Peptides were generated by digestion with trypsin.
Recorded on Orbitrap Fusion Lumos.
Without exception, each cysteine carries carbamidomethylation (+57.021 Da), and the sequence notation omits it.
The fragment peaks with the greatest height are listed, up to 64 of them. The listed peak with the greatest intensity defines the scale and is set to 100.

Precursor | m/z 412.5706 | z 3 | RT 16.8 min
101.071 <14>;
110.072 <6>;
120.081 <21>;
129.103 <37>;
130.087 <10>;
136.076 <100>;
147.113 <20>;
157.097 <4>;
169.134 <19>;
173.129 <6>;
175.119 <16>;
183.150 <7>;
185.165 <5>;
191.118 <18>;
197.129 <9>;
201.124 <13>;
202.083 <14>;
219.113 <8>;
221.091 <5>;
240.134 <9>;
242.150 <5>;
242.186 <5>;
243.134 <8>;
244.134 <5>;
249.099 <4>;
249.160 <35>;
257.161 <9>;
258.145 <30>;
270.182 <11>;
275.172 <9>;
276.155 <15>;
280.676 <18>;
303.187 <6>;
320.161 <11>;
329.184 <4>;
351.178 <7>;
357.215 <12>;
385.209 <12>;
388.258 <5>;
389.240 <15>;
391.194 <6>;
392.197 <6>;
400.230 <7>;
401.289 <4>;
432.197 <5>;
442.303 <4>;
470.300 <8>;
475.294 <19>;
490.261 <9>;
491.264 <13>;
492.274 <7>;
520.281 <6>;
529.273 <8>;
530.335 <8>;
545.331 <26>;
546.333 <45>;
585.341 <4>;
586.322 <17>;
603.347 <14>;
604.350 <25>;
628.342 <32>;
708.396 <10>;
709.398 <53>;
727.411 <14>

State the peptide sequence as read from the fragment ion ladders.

For the precursor at m/z 412.5706 in charge state 3+, the neutral mass is 1234.690 Da.

For the y series, read from the C-terminus and start from water plus a proton (19.018):
y1 147.113: +128.095 = K
y2 275.172: +128.059 = Q
y3 388.258: +113.086 = L/I
y4 475.294: +87.036 = S
y5 603.347: +128.053 = Q
Remainder from the last y ion to MH+: 632.35 = a gap that this step does not resolve

b ladder (N-terminus first), start = proton (1.007):
b2 242.186: +241.179 = a gap consistent with K + L/I
b3 357.215: +115.029 = D
b4 470.300: +113.085 = L/I

Across the two ladders, b 470.300 to the complement of y 603.347: 163.06 = Y

The steps fix <241.179>DLYQSLQK, where a mass stands for residues that they leave open. Mass does not tell L from I, so L stands for either.

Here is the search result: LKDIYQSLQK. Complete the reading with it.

241.179 = LK (calculated 241.179)
Peptide mass: 1234.692 Da (calculated).

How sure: 99%
Peak annotations: 136.076 immonium Y | 129.103 y(1)-H2O | 258.145 y(2)-NH3 | 147.113 y(1) | 475.294 y(4) | 586.322 y(5)-NH3 | 603.347 y(5) | 101.071 immonium Q | 357.215 b(3) | 130.087 y(1)-NH3 | 257.161 y(2)-H2O | 275.172 y(2) | 470.300 b(4) | 520.281 int. KDIY | 388.258 y(3) | 242.186 b(2) | 585.341 y(5)-H2O | 329.184 int. QSL | 442.303 a(4)
Probable second peptide in the scan: IYGVLEK (2+, m/z 411.24): 276.155 y(2) | 389.240 y(3) | 545.331 y(5) | 546.333 b(5) | 708.396 y(6)